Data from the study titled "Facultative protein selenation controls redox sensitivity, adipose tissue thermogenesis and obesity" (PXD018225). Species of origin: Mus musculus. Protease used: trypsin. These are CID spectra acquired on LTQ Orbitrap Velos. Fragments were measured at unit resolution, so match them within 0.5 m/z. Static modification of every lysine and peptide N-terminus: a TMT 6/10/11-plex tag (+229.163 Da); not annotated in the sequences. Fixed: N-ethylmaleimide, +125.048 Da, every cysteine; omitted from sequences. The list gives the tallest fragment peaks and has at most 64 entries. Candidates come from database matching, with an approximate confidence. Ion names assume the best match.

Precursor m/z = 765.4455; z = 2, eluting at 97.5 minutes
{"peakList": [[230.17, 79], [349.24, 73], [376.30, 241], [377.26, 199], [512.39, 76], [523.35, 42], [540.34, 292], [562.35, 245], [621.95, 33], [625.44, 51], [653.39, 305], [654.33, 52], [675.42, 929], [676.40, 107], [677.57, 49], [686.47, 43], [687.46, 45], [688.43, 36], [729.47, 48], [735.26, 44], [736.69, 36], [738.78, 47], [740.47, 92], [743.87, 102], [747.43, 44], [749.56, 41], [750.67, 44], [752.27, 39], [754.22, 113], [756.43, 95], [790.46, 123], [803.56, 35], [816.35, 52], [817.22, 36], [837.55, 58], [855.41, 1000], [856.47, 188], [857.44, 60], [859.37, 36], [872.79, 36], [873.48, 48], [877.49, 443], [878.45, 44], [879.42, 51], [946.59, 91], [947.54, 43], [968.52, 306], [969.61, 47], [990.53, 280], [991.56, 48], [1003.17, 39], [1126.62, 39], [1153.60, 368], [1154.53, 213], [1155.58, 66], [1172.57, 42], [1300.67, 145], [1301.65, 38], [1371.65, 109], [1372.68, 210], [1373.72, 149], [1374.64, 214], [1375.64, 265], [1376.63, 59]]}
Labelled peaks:
349.24,a1
376.30,y1
377.26,b1
512.39,a2
540.34,b2
562.35,y2
625.44,a3
653.39,b3
654.33,b3 isotope
675.42,y3
676.40,y3 isotope
740.47,b4
756.43,prec-H2O++
790.46,y4
837.55,b5-H2O
855.41,b5
856.47,b5 isotope
877.49,y5
878.45,y5 isotope
968.52,b6
969.61,b6 isotope
990.53,y6
991.56,y6 isotope
1126.62,a7
1153.60,y7
Best hit: FYISDLWK
Certainty: firm
Modified residues: only the fixed ones
Molecular formula: C70[13C]8H114N12[15N]2O17
Precursor error: +4.5 ppm
Matched intensity: 66%
Bonds covered: 7 of 7
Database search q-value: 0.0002
From protein: ATP synthase subunit C lysine N-methyltransferase (Atpsckmt, Q9D1Z3)
Precursor neutral mass: 1528.876 Da
Residues the ladder does not order: none